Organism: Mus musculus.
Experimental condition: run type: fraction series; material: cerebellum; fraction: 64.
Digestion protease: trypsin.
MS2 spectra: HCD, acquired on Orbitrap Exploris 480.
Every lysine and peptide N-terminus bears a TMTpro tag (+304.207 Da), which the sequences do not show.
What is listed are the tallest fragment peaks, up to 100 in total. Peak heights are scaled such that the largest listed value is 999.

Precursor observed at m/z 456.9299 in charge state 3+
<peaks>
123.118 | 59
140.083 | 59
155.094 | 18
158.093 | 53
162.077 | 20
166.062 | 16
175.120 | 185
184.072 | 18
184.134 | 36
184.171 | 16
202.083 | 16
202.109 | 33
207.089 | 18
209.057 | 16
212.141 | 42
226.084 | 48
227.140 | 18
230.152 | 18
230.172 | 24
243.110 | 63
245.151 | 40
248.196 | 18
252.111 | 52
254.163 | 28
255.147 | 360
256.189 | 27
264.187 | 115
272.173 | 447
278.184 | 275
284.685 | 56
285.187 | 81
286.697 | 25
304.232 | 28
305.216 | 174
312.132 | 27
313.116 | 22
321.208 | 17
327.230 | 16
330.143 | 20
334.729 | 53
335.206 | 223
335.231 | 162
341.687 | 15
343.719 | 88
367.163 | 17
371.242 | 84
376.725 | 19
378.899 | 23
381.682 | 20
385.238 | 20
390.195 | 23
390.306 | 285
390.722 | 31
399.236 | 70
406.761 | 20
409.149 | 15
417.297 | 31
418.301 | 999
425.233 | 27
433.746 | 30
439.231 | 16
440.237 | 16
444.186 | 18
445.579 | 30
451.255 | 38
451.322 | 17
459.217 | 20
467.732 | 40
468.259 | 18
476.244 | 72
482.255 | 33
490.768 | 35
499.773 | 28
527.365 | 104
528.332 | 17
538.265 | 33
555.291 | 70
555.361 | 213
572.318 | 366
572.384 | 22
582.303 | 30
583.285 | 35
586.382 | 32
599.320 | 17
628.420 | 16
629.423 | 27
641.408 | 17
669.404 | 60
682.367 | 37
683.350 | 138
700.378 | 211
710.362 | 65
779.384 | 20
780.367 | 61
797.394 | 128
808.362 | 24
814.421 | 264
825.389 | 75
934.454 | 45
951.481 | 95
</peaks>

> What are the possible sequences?
LHNQNSVPR
Certainty: 99%

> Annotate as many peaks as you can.
y1 175.120
y2 272.173
y3 371.242
y5 572.318
y6 700.378
y7 814.421
y8 951.481
y8(2+) 476.244
b1 418.301
b2 555.361
b2(2+) 278.184
b3 669.404
b3(2+) 335.206
b4(2+) 399.236
b6(2+) 499.773
y1-17 158.093
y2-18 254.163
y2-17 255.147
y5-17 555.291
y6-18 682.367
y6-17 683.350
y6-18(2+) 341.687
y7-17 797.394
y8-17 934.454
y8-17(2+) 467.732
b4-17(2+) 390.722
b6-18(2+) 490.768
a1 390.306
a2 527.365
a3 641.408
p-17(3+) 451.255
int. NS-18 184.072
int. NS 202.083
int. NQ 243.110
int. HN 252.111
int. QNS-18 312.132
int. QNS 330.143
int. NQNS 444.186
intact tag 305.216